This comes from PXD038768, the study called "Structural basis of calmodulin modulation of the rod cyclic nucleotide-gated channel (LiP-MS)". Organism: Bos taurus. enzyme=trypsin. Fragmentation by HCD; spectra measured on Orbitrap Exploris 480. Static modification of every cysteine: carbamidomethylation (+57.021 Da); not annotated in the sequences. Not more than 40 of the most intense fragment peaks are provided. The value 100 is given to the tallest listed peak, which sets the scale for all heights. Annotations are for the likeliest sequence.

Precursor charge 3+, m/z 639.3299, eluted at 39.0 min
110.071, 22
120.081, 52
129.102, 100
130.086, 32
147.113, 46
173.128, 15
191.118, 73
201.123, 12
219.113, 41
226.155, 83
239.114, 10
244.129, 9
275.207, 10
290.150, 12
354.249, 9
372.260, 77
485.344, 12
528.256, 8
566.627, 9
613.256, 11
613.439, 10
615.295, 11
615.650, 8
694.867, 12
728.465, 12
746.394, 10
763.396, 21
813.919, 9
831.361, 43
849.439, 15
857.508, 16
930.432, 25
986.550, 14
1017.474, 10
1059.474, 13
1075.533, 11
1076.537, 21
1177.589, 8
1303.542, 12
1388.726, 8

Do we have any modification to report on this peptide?
None to report.

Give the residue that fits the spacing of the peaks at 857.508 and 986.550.
They sit 129.042 apart, and that matches glutamate (E) (residue mass 129.043).

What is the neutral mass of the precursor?
Neutral mass: 1914.968 Da; formula: (m/z − 1.00728) × 3.

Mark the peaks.
110.071 is immonium H, 120.081 is immonium F, 129.102 is y1-H2O, 130.086 is y1-NH3, 147.113 is y1, 191.118 is a2, 219.113 is b2, 226.155 is int. PK, 239.114 is int. TH, 244.129 is int. DK, 275.207 is y2, 290.150 is b3, 354.249 is y3-H2O, 372.260 is y3, 485.344 is y4, 528.256 is b5, 566.627 is y15^3, 613.439 is y5, 615.650 is y16^3, 694.867 is y12^2, 728.465 is y6, 763.396 is y13^2, 813.919 is y14^2, 831.361 is b8, 849.439 is y15^2, 857.508 is y7, 930.432 is b9, 986.550 is y8, 1059.474 is b10, 1303.542 is b12, 1388.726 is y12

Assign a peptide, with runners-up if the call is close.
AFATHSTDVEEDKIPKK
Certainty: 0.99
Other candidates: nothing close